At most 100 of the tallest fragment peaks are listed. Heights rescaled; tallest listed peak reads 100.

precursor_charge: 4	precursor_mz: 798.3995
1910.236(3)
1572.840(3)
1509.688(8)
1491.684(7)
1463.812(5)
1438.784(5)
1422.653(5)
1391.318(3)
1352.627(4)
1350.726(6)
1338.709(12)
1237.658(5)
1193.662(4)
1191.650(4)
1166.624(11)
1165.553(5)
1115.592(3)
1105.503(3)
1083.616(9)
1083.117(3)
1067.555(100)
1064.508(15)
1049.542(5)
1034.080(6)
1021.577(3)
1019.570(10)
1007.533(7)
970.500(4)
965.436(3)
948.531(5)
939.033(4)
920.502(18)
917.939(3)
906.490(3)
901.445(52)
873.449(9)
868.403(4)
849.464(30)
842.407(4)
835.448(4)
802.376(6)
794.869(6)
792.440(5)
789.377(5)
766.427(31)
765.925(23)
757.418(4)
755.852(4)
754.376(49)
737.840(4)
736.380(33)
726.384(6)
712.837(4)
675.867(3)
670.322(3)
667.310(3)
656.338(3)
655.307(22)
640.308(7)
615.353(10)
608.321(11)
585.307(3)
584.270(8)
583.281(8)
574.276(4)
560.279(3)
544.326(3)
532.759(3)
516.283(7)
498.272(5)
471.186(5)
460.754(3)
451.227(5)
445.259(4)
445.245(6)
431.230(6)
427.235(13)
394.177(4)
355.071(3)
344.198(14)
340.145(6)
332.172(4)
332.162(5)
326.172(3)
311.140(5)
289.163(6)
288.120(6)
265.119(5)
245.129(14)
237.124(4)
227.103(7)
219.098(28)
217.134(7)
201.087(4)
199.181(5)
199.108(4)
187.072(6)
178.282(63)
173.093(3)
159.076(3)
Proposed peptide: AMHMLAVFYTGEASPFVTAVPPHLYQIAE
Certainty: confident
PTMs: none | Error: +0.7 ppm | Intensity explained: 59% | Backbone bonds with an ion: 17 of 28 | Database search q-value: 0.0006
Peak identities: y2 219.098 | y7 873.449 | y8 970.500 | y9 1067.555 | y10 1166.624 | y11 1237.658 | y12 1338.709 | b3 340.145 | b4 471.186 | b5 584.270 | b6 655.307 | b7 754.376 | b8 901.445 | b8^2 451.227 | b9 1064.508 | b9^2 532.759 | b10 1165.553 | b10^2 583.281 | b13 1422.653 | b14 1509.688 | y2-18 201.087 | y9-18 1049.542 | b10-18^2 574.276 | b12-18^2 667.310 | b14-18 1491.684 | b15-18^2 794.869 | b16-18^2 868.403 | b17-18^2 917.939 | a7 726.384 | int. TG 159.076 | int. TA 173.093 | int. GE 187.072 | int. PF-28 217.134 | int. YT-28 237.124 | int. PF 245.129 | int. YT 265.119 | int. TGE 288.120 | int. FY 311.140 | int. SPF 332.162 | int. PPH 332.172 | int. PFV 344.198 | int. SPFV 431.230 | int. PFVT 445.245 | int. PPHL 445.259 | int. PFVTA 516.283 | int. PPHLY 608.321 | int. PFVTAV 615.353 | int. PPHLYQ 736.380

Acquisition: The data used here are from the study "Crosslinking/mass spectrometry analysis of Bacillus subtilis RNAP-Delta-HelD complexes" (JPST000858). The sample: organism: Bacillus subtilis; material: purified RNA polymerase complex; genotype: RNAP from helD and rpoE (delta) deletion strain; treatment: delta and HelD added; extract: SEC-enriched crosslinked peptides; fraction: SEC fraction 5. Proteolysis was carried out with trypsin. The instrument in this experiment was Orbitrap Fusion Lumos.